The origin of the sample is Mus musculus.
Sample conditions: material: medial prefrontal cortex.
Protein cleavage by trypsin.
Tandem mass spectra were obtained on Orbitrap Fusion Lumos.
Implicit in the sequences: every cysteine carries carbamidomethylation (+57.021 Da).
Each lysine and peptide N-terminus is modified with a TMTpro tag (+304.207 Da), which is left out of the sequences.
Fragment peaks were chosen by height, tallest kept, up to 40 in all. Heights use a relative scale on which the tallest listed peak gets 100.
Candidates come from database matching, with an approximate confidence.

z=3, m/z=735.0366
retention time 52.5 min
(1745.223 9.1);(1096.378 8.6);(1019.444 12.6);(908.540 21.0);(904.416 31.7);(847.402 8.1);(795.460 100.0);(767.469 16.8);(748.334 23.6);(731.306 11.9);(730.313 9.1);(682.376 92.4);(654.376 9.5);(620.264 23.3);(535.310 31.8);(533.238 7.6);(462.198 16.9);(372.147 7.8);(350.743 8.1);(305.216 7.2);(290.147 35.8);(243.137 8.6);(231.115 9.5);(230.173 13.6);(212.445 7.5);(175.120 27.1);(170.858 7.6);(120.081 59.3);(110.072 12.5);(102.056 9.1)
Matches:
  TEFLIEFDGVQSAGDDR	very high, 99%
Molecular formula: C90[13C]7H148N22[15N]2O34
Calculated monoisotopic mass: 2202.0765 Da
Mass error: +5.2 ppm
Share of listed intensity explained: 87%
Cleavages seen: 13 of 16
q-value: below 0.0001
Organism: Mus musculus
Stretches of unproven order: T1-E2, E6-F7, G14-D15
Fragment ions: 102.056 (E immonium); 120.081 (F immonium); 175.120 (y1); 243.137 (int(IE)); 290.147 (y2); 305.216 (whole tag); 462.198 (y4); 533.238 (y5); 535.310 (b2); 620.264 (y6); 654.376 (a3); 682.376 (b3); 730.313 (y7-H2O); 731.306 (y7-NH3); 748.334 (y7); 767.469 (a4); 795.460 (b4); 847.402 (y8); 904.416 (y9); 908.540 (b5); 1019.444 (y10)